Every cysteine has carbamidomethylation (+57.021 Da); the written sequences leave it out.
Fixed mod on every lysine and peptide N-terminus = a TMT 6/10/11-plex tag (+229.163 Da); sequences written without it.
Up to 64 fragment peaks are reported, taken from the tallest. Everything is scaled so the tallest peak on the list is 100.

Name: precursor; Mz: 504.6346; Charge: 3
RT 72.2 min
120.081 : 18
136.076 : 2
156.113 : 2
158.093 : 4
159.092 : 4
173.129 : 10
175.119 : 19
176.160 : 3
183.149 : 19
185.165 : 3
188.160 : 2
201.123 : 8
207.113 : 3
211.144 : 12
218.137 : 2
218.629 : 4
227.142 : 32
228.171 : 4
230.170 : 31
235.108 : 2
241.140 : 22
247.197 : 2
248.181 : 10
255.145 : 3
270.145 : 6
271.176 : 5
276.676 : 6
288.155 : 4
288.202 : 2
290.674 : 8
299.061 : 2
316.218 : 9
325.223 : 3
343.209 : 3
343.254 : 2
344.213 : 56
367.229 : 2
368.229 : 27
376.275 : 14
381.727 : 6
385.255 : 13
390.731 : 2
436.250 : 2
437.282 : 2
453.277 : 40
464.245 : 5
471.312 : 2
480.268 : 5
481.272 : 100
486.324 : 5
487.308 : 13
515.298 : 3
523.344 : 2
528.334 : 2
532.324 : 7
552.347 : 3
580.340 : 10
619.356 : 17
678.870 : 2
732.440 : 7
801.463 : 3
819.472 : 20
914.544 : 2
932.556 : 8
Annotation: immonium F 120.081, y1-NH3+ 158.093, internal-LS-CO 173.129, y1+ 175.119, internal-PI-CO 183.149, internal-LS 201.123, internal-SF-CO 207.113, internal-PI 211.144, cleaved tag 230.170, internal-SF 235.108, b2++ 241.140, internal-SLS-H2O 270.145, y2-NH3+ 271.176, internal-SLS 288.155, y2+ 288.202, b3++ 290.674, a1+ 316.218, b1+ 344.213, y3-NH3+ 368.229, b5-H2O++ 381.727, y3+ 385.255, b5++ 390.731, a2+ 453.277, b2-NH3+ 464.245, b2+ 481.272, y4-NH3+ 515.298, y4+ 532.324, a3+ 552.347, b3+ 580.340, y5+ 619.356, y6+ 732.440, y7-H2O+ 801.463, y7+ 819.472, y8-H2O+ 914.544, y8+ 932.556
Match: NHVLSLSFPIR
Reliability: 0.99
Other contenders: none close
PTMs: only the fixed ones; Elemental formula: C67[13C]4H115N18[15N]O17; Theoretical neutral mass: 1510.8823 Da; Mass error: -0.2 ppm; Intensity explained: 78%; Cleavages seen: 10 of 10; Order not shown by the fragments: none

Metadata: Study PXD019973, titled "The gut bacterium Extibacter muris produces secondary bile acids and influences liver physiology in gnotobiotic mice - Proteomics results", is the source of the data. Sample origin: Mus musculus. Conditions of this sample: material: liver. The digestion used trypsin. The spectra were recorded on Q Exactive HF.